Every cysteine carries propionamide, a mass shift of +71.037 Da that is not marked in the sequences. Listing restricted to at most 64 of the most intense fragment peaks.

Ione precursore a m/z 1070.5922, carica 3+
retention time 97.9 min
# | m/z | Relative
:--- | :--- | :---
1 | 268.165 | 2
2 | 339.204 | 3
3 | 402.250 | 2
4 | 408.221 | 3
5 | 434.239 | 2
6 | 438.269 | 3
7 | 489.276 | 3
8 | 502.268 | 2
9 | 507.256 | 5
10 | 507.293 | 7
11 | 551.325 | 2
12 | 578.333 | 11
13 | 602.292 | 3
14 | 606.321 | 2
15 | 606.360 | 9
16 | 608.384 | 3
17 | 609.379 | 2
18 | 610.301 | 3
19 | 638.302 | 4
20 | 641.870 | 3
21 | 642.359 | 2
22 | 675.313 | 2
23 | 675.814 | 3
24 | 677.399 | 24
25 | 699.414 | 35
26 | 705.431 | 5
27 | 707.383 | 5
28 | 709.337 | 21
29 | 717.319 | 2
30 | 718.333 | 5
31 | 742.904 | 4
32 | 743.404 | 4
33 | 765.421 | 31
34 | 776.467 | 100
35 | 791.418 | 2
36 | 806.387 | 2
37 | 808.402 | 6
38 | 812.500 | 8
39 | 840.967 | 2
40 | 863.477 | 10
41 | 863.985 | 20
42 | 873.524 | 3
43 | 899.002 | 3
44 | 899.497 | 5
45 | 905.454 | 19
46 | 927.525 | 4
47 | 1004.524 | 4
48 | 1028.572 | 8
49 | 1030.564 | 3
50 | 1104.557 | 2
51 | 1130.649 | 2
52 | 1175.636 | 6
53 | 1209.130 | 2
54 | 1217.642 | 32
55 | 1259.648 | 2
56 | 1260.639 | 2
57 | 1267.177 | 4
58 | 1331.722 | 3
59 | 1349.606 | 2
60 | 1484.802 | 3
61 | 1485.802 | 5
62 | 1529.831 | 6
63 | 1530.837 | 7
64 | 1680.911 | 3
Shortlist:
- VAPAPAAVVPPTGPGMAPVPTGVFTDIPISNIR [almost certain, 99%]
PTMs: none
Chemical formula: C147H237N37O41S
Monoisotopic mass: 3208.7318 Da
Bond coverage: 18 of 32
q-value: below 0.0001
Protein: Dihydrolipoyllysine-residue acetyltransferase component of pyruvate dehydrogenase complex, mitochondrial (DLAT, P10515)
Location: 397-429
Organism: Homo sapiens
Order taken from the database: V1-P3, P5-A6, P11-M16, P18-V19, P20-T21, G22-V23, P28-I29, N31-R33
Interpreted peaks: 402.250 = y3, 489.276 = y4, 699.414 = y6, 812.500 = y7, 927.525 = y8, 1028.572 = y9, 1175.636 = y10, 1331.722 = y12, 1529.831 = y14, 765.421 = y14^2, 863.477 = y16^2, 899.002 = y17^2, 1217.642 = y24^2, 1267.177 = y25^2, 268.165 = b3, 339.204 = b4, 507.293 = b6, 578.333 = b7, 677.399 = b8, 776.467 = b9, 873.524 = b10, 1484.802 = b17, 1680.911 = b19, 1209.130 = y24-NH3^2, 408.221 = int(PAPAA), 438.269 = int(PAAVV), 502.268 = int(PTGVF), 507.256 = int(PPTGPG), 863.985 = y16^2 iso1, 899.497 = y17^2 iso1, 1530.837 = y14 iso1

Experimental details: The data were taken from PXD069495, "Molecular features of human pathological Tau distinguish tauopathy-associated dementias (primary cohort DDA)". Organism of origin: Homo sapiens. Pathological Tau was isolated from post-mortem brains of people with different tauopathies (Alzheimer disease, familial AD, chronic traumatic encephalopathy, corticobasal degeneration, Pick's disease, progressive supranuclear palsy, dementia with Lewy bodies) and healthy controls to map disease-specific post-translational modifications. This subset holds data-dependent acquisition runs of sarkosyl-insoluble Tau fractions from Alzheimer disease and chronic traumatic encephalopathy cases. Experimental condition: material: cerebral cortex; clinical group: Alzheimer disease; extract: sarkosyl-insoluble fraction. Enzyme: trypsin. Tandem mass spectra were obtained on timsTOF Pro.